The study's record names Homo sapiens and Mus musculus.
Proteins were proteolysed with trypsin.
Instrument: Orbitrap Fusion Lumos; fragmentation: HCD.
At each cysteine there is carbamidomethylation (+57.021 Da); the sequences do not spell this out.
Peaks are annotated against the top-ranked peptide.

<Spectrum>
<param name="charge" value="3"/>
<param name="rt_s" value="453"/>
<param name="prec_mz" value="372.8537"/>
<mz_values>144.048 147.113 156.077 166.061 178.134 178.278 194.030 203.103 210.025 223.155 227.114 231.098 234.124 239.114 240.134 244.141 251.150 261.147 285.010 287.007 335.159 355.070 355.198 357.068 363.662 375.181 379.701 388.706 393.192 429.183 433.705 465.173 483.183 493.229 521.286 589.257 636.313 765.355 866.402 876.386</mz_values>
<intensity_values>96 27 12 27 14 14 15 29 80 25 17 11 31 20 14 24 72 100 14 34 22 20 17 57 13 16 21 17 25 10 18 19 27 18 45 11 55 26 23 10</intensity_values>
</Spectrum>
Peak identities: 147.113 -> y1 +K | 521.286 -> y4 +SRM | 261.147 -> y4^2 | 636.313 -> y5 +D | 765.355 -> y6 +E | 866.402 -> y7 +T | 433.705 -> y7^2 | 335.159 -> y8^3 +H | 251.150 -> b2 +LH | 493.229 -> y8-H2O^2 | 223.155 -> a2 | 375.181 -> internal SRM | 483.183 -> internal HTED
Best candidate: LHTEDSRMK, probability 99%
Formula: C45H77N15O16S | Error: -0.1 ppm | Bonds covered: 6 of 8 | Source protein: Outer kinetochore KNL1 complex subunit KNL1 (KNL1, Q8NG31) | Protein positions: 214-222 | Stretches of unproven order: S6-M8